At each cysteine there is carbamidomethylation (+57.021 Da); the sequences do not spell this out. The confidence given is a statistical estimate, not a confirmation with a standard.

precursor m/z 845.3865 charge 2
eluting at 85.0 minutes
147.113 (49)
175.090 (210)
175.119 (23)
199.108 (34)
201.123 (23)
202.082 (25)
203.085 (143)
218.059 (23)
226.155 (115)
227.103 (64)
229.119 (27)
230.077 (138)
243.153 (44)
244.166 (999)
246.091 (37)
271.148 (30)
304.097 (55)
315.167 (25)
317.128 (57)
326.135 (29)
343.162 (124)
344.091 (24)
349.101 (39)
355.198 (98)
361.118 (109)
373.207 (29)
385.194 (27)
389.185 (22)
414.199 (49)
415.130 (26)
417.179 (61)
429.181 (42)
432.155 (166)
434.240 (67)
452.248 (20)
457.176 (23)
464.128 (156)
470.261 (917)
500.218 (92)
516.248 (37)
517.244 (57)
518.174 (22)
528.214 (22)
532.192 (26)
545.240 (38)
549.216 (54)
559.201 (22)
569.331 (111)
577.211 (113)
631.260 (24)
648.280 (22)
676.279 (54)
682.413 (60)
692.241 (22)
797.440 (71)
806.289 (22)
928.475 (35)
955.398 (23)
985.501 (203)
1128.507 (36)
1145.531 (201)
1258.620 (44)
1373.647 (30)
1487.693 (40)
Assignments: 147.113: y1 | 175.090: a2 | 199.108: PE-CO internal | 201.123: DL-CO internal | 202.082: ND-CO internal | 203.085: b2 | 218.059: CG internal | 226.155: y2-H2O | 227.103: PE internal | 229.119: DL internal | 230.077: ND internal | 244.166: y2 | 246.091: MN internal | 304.097: GMD internal | 317.128: b3 | 343.162: NDL internal | 349.101: CGM internal | 355.198: y3-H2O | 361.118: MND internal | 373.207: y3 | 415.130: b4-NH3 | 417.179: GMDL internal | 432.155: b4 | 452.248: y4-H2O | 464.128: CGMD internal | 470.261: y4 | 517.244: a5 | 528.214: b5-NH3 | 545.240: b5 | 569.331: y5 | 682.413: y6 | 797.440: y7 | 928.475: y8 | 985.501: y9 | 1128.507: y10-NH3 | 1145.531: y10 | 1258.620: y11 | 1373.647: y12 | 1487.693: y13
Possible identities:
- AMNDLCGMDLVPEPK | 99%
Molecular formula: C70H116N18O24S3; Cleavages seen: 13 of 14; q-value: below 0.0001; Protein match: Cytochrome c oxidase subunit 5A, mitochondrial (g.8202, A0A1B6EWA9); Precursor neutral mass: 1688.758 Da

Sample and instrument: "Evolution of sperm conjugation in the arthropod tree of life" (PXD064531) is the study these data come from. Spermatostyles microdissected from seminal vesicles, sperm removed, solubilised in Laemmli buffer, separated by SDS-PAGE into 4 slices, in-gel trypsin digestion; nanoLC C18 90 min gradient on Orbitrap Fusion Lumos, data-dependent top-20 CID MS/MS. The sample: organism: Cuerna striata; material: spermatostyles (pooled from several males); extract: SDS-PAGE gel slice, in-gel tryptic digest; fraction: gel slice 4. The protein sample was treated with trypsin for digestion. Note that the instrument was Orbitrap Fusion Lumos.